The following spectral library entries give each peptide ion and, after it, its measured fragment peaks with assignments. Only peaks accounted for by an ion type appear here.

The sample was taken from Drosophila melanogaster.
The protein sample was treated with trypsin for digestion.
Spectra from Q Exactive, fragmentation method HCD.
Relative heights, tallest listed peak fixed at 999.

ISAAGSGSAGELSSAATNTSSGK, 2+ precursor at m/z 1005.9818
129.102 135 y1-H2O
143.081 91 internal AA
147.113 125 y1
159.076 131 internal SA
173.128 105 a2
183.113 364 b2-H2O
201.123 191 b2
204.134 187 y2
216.098 122 internal TN
230.113 190 internal SAA
254.150 660 b3-H2O
258.109 80 internal AGE
269.124 208 internal ATN-H2O
272.160 355 b3
287.134 221 internal ATN
291.166 346 y3
315.200 108 a4
343.196 130 b4
378.198 410 y4
469.243 136 b6-H2O
479.245 474 y5
526.265 114 b7-H2O
576.263 79 y6-NH3
593.288 513 y6
613.294 127 b8-H2O
684.331 105 b9-H2O
694.334 668 y7
765.372 588 y8
836.409 397 y9
870.397 167 y20++
888.404 130 b11
905.426 82 y10-H2O
923.442 550 y10
992.460 85 y11-H2O
993.456 98 y11-NH3
1010.474 999 y11
1123.559 580 y12
1252.598 206 y13
1291.606 97 y14-H2O
1309.621 736 y14
1380.654 320 y15
1467.688 179 y16
1524.711 295 y17
1611.741 150 y18
1668.770 205 y19
Estimated confidence: 99%

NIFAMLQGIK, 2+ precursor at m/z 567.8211
101.071 35 imm(Q)
104.053 47 imm(M)
120.081 268 imm(F)
129.102 109 y1-H2O
130.086 53 y1-NH3
147.113 102 y1
191.118 33 internal FA-CO
200.139 999 a2
203.084 19 internal AM
219.113 84 internal FA
228.134 190 b2
242.149 32 internal LQ
260.198 19 y2
299.171 58 internal LQG
316.166 30 internal AML
317.217 92 y3
350.152 79 internal FAM
373.189 23 internal MLQ
375.202 55 b3
427.269 39 y4-H2O
428.251 65 y4-NH3
430.214 26 internal MLQG
445.278 74 y4
463.239 30 internal IFAM
558.360 92 y5
689.400 112 y6
760.438 146 y7
907.506 286 y8
Estimated confidence: 99%

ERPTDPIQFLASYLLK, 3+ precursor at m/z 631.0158
101.071 231 imm(Q)
102.055 62 a1
120.081 999 imm(F)
129.102 373 y1-H2O
130.086 93 y1-NH3
136.076 521 imm(Y)
147.113 277 y1
157.132 64 internal LA-CO
159.077 137 internal AS
185.128 73 internal LA
187.144 213 y3++
199.180 94 internal LL-CO
227.175 96 internal LL
260.196 173 y2
348.667 245 b6++
373.280 77 y3
435.222 65 internal LASY
581.267 208 b5-H2O
599.278 941 b5
623.372 160 y5
694.414 337 y6
696.330 383 b6
807.495 75 y7
809.417 299 b7
937.466 182 b8
954.564 265 y8
1082.614 93 y9
Estimated confidence: 99%